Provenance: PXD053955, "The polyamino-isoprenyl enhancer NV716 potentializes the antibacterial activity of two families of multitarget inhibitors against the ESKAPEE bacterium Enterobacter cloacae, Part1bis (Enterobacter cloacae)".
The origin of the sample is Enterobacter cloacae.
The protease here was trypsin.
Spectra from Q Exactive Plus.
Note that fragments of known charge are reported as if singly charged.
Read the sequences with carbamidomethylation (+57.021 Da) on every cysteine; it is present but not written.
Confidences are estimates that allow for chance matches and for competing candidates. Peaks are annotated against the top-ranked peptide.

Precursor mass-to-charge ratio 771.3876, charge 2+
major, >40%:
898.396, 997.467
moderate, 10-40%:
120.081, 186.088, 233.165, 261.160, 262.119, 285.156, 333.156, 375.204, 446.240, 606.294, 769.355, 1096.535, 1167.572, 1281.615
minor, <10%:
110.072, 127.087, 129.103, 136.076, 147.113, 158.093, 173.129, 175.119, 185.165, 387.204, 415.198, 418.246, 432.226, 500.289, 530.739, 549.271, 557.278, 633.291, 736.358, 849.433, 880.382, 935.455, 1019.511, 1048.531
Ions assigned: [(147.113, "y1"), (549.271, "y4"), (606.294, "y5"), (769.355, "y6"), (898.396, "y7"), (997.467, "y8"), (1096.535, "y9"), (1167.572, "y10"), (1281.615, "y11"), (261.160, "b2"), (375.204, "b3"), (446.240, "b4"), (129.103, "y1-H2O"), (880.382, "y7-H2O"), (233.165, "a2"), (418.246, "a4"), (158.093, "int NA-CO"), (186.088, "int NA"), (262.119, "int FN"), (285.156, "int NAV"), (333.156, "int FNA"), (432.226, "int FNAV"), (120.081, "F immonium"), (136.076, "Y immonium")]
Peptide candidates: {"IFNAVVEYGCELK": "99%"}
Modified residues: only the fixed ones
Elemental formula: C70H108N16O21S
Error: +0.7 ppm
Share of listed intensity explained: 84%
Bond coverage: 9 of 12
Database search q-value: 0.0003